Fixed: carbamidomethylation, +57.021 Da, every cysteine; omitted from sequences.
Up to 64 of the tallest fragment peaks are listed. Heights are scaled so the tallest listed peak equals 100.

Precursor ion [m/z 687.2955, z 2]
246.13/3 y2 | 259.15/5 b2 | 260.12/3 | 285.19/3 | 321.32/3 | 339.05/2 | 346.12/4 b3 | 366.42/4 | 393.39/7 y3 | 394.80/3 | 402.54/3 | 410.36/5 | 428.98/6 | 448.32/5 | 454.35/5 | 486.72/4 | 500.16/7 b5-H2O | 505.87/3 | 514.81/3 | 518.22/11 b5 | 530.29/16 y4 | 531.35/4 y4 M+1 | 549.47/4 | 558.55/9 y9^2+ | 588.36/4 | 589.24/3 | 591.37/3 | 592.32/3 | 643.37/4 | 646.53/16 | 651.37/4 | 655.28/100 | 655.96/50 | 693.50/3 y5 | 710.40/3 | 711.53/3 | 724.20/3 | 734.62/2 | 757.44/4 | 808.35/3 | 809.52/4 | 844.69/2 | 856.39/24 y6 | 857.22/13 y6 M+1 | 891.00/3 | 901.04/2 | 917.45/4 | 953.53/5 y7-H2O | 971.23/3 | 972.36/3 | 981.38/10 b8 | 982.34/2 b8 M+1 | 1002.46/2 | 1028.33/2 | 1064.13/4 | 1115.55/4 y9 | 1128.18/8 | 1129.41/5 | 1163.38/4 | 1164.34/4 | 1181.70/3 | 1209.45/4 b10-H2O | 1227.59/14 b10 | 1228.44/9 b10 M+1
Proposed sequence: (-17.03)-QM(+15.99)SGDYYHFVK, 99%
Calculated mass: 1372.5758 Da; Error: +0.5 ppm; Bond coverage: 8 of 10; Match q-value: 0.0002; Observed mass: 1372.576 Da; Order not fixed by the main ion series: Q1-M2, G4-D5

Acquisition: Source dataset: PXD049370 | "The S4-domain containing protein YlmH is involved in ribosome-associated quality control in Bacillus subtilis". The sample derives from Bacillus subtilis subsp. subtilis str. 168. Digest: trypsin. Mass spectrometer: Q Exactive Plus. Low-resolution MS/MS; allow 0.5 m/z on fragment masses.